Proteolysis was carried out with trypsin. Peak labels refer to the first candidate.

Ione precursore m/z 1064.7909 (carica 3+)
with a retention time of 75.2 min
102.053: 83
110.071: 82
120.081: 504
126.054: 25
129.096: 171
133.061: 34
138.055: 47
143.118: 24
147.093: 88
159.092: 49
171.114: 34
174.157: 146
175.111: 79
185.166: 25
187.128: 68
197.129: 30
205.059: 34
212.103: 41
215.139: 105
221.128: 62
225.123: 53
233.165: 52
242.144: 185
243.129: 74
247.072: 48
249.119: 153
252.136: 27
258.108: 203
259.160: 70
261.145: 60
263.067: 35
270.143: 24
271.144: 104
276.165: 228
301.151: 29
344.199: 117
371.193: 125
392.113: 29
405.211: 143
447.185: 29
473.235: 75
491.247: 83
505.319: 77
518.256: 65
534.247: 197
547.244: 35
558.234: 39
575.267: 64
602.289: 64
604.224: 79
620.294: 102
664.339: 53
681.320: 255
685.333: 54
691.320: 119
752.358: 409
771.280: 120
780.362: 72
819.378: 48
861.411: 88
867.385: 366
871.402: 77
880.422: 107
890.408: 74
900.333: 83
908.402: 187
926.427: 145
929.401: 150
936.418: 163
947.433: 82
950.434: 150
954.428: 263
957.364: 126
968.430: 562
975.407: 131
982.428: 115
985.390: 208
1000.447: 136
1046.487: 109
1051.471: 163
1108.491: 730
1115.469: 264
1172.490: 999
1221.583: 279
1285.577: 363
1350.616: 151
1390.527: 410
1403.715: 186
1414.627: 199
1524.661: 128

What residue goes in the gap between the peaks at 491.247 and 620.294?
Observed difference: 129.047. Matching residue: glutamate (E). Residue mass: 129.043.

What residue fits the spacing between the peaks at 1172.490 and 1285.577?
The gap comes to 113.087. The residue that fits is leucine or isoleucine (L/I), residue mass 113.084.

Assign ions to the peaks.
276.165 [y2 +TR], 405.211 [y3 +E], 534.247 [y4 +E], 681.320 [y5 +F], 752.358 [y6 +A], 867.385 [y7 +D], 968.430 [y8 +T], 1115.469 [y9 +M[Oxidation]], 558.234 [y9^2], 1172.490 [y10 +G], 1285.577 [y11 +L], 1414.627 [y12 +E], 249.119 [b2 +FT], 491.247 [b4 +LE], 620.294 [b5 +E], 1390.527 [b11], 950.434 [y8-18], 1051.471 [y9-64], 1108.491 [y10-64], 1221.583 [y11-64], 1350.616 [y12-64], 1524.661 [y13-18], 819.378 [y14-18^2], 344.199 [b3-18], 473.235 [b4-18], 602.289 [b5-18], 221.128 [a2], 143.118 [internal-LG-28], 171.114 [internal-LG], 197.129 [internal-TL-18], 215.139 [internal-TL], 258.108 [internal-QE], 263.067 [internal-DM[Oxidation]], 371.193 [internal-LQE], 392.113 [internal-DM[Oxidation]E], 102.053 [E immonium], 120.081 [F immonium]

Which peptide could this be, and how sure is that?
FTLEESYDM[Oxidation]EEFLQELGM[Oxidation]TDAFEETR (firm, 99%)

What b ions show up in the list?
b2, b4, b5 and b11.

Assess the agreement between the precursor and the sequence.
m/z (calc) = 1064.7898; error = +1.1 ppm.